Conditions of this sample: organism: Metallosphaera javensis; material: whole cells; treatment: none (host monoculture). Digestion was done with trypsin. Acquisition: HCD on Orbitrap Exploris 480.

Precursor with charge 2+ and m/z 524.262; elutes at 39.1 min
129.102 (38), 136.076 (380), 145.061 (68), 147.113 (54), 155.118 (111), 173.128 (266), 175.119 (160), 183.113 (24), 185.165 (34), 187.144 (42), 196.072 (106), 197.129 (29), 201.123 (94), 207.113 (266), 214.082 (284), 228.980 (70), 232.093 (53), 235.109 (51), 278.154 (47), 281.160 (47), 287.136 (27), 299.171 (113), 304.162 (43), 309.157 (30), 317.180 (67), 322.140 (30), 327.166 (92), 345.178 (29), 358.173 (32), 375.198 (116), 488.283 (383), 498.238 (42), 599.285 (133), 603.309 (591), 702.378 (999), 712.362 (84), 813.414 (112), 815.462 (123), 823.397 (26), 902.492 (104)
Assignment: AYTLTGYMK - firm
Modified residues: none
Calculated monoisotopic mass: 1046.5107 Da
Intensity explained: 23%
Bond coverage: 6 of 8
Peak identities: 129.102 is y(1)-18; 136.076 is immonium Y; 147.113 is y(1); 207.113 is a(2); 235.109 is b(2); 278.154 is y(2); 322.140 is int. TGY; 498.238 is y(4); 599.285 is y(5); 712.362 is y(6); 813.414 is y(7)
Apparently also in the isolation window: GSSIVDLAER (2+, m/z 523.78): 145.061 is b(2); 175.119 is y(1); 232.093 is b(3); 304.162 is y(2); 345.178 is b(4); 375.198 is y(3); 488.283 is y(4); 603.309 is y(5); 702.378 is y(6); 815.462 is y(7); 902.492 is y(8)